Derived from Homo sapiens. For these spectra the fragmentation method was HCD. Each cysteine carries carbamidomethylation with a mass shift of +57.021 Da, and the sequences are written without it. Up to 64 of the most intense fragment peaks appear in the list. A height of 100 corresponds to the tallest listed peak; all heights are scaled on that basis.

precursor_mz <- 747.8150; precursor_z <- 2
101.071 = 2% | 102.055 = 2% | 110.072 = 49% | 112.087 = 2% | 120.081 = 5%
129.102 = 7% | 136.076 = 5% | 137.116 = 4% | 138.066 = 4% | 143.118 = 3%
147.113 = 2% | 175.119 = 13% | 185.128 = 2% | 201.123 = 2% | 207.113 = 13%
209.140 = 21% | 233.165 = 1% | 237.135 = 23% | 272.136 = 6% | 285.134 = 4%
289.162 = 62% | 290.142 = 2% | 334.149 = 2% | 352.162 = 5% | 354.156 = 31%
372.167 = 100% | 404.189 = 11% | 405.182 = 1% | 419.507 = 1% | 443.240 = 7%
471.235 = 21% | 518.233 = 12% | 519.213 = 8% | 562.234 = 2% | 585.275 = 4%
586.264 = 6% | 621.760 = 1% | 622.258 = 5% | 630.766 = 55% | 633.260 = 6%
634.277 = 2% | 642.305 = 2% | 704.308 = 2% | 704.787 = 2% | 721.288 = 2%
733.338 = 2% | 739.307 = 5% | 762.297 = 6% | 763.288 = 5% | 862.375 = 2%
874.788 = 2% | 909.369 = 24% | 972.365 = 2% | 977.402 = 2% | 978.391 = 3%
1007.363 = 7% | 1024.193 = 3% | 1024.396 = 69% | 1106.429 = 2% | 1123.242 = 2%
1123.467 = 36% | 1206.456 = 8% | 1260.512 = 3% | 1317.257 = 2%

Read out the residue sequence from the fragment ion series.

From precursor m/z 747.8150 and charge 2+, the neutral mass comes to 1493.615 Da.

y-ion series, C-terminus onward, starting at 19.018 (water plus a proton):
y1 175.119: +156.101 = R
y2 289.162: +114.043 = N
y3 404.189: +115.027 = D
y4 518.233: +114.044 = N
y5 633.260: +115.027 = D
y6 762.297: +129.037 = E
y7 909.369: +147.072 = F
y8 1024.396: +115.027 = maybe D
y9 1123.467: +99.071 = V
From the final y ion to the whole peptide (MH+): 371.16 = a stretch of undetermined residues

The b-ion series, read from the N-terminus, with a start of 1.007 (one proton):
b? 372.167: +371.160 = a stretch of undetermined residues
b? 471.235: +99.068 = V
b? 586.264: +115.029 = maybe D
b? 733.338: +147.074 = F
b? 862.375: +129.037 = E
b? 977.402: +115.027 = D

What the steps support is [gap 371.160]V[gap 115.029]FEDNDNR; they leave the rest open.

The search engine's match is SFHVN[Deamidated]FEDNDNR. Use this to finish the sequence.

371.160 Da is SFH, whose residues add up to 371.159.
115.029 Da is N[Deamidated], whose residues add up to 115.027.
Calculated mass 1493.617 Da; observed 1493.615 Da.

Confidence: almost certain, 99%
Peak labels: 175.119 y1, 289.162 y2, 404.189 y3, 518.233 y4, 633.260 y5, 762.297 y6, 909.369 y7, 1024.396 y8, 1123.467 y9, 562.234 y9²⁺, 630.766 y10²⁺, 372.167 b3, 471.235 b4, 586.264 b5, 733.338 b6, 862.375 b7, 977.402 b8, 272.136 y2-NH3, 1007.363 y8-NH3, 1106.429 y9-NH3, 621.760 y10-H2O²⁺, 622.258 y10-NH3²⁺, 354.156 b3-H2O, 207.113 a2, 443.240 a4, 739.307 p-NH3²⁺, 209.140 internal HV-CO, 237.135 internal HV, 285.134 internal FH, 352.162 internal HVN[Deamidated], 102.055 imm(E), 110.072 imm(H), 112.087 imm(R-NH3), 120.081 imm(F)